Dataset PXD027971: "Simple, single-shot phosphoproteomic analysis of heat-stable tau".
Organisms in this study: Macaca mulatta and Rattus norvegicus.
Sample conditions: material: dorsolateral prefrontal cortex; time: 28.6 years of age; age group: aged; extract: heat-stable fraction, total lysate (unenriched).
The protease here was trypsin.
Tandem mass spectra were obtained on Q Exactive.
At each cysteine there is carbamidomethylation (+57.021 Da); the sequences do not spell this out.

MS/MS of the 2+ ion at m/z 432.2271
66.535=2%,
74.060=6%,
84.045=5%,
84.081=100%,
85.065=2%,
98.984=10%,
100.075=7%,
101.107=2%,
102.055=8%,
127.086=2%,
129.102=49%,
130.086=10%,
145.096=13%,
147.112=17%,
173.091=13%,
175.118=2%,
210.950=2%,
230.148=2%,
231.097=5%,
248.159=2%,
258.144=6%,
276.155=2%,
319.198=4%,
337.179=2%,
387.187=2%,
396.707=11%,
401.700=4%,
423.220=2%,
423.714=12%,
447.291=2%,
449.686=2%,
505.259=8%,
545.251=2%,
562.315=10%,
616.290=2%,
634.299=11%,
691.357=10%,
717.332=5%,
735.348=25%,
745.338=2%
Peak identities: 147.112 -> y1+ +K | 248.159 -> y2+ +T | 319.198 -> y3+ +A | 447.291 -> y4+ +K | 562.315 -> y5+ +D | 691.357 -> y6+ +E | 396.707 -> y7++ +T | 173.091 -> b2+ +AT | 545.251 -> b5+ +EDK | 616.290 -> b6+ +A | 717.332 -> b7+ +T | 129.102 -> y1-H2O+ | 130.086 -> y1-NH3+ | 230.148 -> y2-H2O+ | 337.179 -> y6-H2O++ | 145.096 -> a2+ | 423.220 -> precursor-H2O++ | 423.714 -> precursor-NH3++ | 74.060 -> immonium T | 84.045 -> immonium E-H2O | 84.081 -> immonium K-NH3 | 101.107 -> immonium K | 102.055 -> immonium E
Putative peptide: ATEDKATK
ID confidence: secure
Molecular formula: C35H62N10O15
Theoretical neutral mass: 862.4396 Da
Error: +0.0 ppm
Bonds covered: 7 of 7
Protein: Neurofilament heavy polypeptide (NEFH, A0A5F7ZGF5)
Taxon: Macaca mulatta
Residues the ladder does not order: none